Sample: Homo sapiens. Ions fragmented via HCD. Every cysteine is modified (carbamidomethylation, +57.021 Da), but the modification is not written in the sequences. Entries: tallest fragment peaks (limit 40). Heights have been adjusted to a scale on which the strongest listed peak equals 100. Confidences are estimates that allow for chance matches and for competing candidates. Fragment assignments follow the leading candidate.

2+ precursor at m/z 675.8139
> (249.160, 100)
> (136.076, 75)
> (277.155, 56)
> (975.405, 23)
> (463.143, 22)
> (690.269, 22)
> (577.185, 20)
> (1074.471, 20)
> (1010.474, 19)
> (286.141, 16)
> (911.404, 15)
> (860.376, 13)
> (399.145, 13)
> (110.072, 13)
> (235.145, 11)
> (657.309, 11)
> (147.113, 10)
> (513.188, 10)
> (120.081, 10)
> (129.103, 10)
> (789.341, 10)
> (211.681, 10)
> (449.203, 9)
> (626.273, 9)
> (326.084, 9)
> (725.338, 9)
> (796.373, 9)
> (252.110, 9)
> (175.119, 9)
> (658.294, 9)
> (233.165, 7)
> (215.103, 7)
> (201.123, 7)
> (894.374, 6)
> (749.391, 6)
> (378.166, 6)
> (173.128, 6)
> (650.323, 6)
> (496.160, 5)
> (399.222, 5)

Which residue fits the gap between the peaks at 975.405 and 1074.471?
A difference of 99.066 is observed; it matches valine (V), residue mass 99.068.

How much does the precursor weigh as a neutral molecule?
Multiplying (m/z − 1.00728) by 2 gives a neutral mass of 1349.613 Da.

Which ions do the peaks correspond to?
326.084: y_2 +M[Oxidation]C, 463.143: y_3 +H, 577.185: y_4 +N, 690.269: y_5 +I, 789.341: y_6 +V, 860.376: y_7 +A, 975.405: y_8 +D, 1074.471: y_9 +V, 277.155: b_2 +IY, 399.145: y_3-64, 513.188: y_4-64, 626.273: y_5-64, 725.338: y_6-64, 796.373: y_7-64, 911.404: y_8-64, 1010.474: y_9-64, 249.160: a_2, 215.103: internal VD, 252.110: internal NH, 286.141: internal VDA, 378.166: internal YVD, 399.222: internal DAVI, 449.203: internal YVDA, 110.072: immonium H, 136.076: immonium Y

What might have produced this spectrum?
1. IYVDAVINHM[Oxidation]C: 0.99

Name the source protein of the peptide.
Pancreatic alpha-amylase (AMY2A, P04746), residues 108 to 118; number of other genes with the same peptide: 3.

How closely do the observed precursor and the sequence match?
The theoretical m/z is 675.8127, which gives an error of +1.8 ppm.